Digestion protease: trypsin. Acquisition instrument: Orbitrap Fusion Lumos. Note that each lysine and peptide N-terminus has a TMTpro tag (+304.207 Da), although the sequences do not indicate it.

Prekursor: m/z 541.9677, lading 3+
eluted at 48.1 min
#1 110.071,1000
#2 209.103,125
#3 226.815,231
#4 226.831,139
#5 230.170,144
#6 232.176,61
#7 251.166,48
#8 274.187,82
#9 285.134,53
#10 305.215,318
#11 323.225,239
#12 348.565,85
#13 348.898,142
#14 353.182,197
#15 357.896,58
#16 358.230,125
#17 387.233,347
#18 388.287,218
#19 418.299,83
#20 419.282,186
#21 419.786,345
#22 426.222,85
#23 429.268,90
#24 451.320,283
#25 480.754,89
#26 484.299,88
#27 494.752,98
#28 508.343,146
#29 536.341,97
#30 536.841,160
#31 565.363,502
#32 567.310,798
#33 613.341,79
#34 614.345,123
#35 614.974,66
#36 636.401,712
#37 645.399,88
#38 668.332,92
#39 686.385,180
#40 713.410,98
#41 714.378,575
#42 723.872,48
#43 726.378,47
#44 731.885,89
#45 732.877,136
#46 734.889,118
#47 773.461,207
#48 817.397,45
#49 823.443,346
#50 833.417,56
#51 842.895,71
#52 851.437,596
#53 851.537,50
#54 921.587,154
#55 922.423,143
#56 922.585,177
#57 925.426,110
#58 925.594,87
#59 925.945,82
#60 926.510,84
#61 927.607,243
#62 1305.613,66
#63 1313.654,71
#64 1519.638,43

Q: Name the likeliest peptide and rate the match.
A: FDFHHANK 99%

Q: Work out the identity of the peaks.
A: Imm-H at 110.071, int. HA at 209.103, int. FH at 285.134, tag ion at 305.215, y4²⁺ at 387.233, b4²⁺ at 426.222, y1 at 451.320, b5²⁺ at 494.752, y2 at 565.363, b2 at 567.310, y3 at 636.401, a3 at 686.385, b3 at 714.378, y4 at 773.461, a4 at 823.443, b4 at 851.437

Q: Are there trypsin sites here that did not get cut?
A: None were missed.

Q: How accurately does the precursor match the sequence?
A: Expected m/z 541.9678; deviation -0.1 ppm.